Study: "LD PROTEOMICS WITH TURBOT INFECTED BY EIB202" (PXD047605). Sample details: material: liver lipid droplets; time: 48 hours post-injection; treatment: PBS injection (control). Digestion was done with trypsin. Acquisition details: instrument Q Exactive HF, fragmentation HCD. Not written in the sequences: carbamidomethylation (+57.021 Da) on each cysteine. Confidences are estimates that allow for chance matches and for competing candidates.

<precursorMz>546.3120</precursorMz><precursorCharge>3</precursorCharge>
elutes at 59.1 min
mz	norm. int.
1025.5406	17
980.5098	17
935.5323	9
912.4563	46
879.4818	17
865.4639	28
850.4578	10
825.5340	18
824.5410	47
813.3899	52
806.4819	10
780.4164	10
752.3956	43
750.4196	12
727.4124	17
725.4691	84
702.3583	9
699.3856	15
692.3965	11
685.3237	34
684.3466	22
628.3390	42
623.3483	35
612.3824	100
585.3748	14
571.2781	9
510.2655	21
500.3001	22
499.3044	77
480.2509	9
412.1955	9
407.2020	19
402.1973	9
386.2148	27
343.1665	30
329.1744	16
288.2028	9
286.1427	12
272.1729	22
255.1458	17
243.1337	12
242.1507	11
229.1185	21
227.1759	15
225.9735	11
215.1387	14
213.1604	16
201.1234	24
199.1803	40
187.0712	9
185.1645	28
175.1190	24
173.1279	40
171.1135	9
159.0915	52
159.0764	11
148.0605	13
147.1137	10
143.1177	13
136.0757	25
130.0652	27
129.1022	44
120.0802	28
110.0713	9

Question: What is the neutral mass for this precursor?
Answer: Neutral mass: 1635.914 Da; formula: (m/z − 1.00728) × 3.

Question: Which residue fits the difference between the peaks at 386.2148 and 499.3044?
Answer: Between the peaks lies a gap of 113.0896, matching leucine or isoleucine (L/I), for which the residue mass is 113.0841.

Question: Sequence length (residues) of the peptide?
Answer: Peptide length = 14 residues.

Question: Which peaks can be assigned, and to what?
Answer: 612.3824 [y_5], 725.4691 [y_6], 499.3044 [y_4], 159.0915 [imm(W)], 813.3899 [b_7], 824.5410 [y_7], 912.4563 [b_8], 199.1803 [int. LL-CO], 685.3237 [b_6], 343.1665 [b_6²⁺], 185.1645 [int. VL-CO], 386.2148 [y_3], 175.1190 [y_1], 272.1729 [y_2], 407.2020 [b_7²⁺], 1025.5406 [b_9], 255.1458 [y_2-NH3], 213.1604 [int. VL], 227.1759 [int. LL], 159.0764 [int. GE-CO], 402.1973 [b_4], 412.1955 [int. PWQ], 187.0712 [int. GE]

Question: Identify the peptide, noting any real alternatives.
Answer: KGESPWQVLLLNPR
Estimated probability: 0.99

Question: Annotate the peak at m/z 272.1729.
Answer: The identity of the m/z 272.1729 peak is y_2: the last 2 residues (PR), charge 1+.

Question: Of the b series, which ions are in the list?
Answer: b4, b6, b7, b8 and b9.

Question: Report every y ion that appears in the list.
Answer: y1, y2, y3, y4, y5, y6 and y7.

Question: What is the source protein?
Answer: Vitamin K-dependent protein C (proca, A0A8D3D1Q5), residues 202 to 215.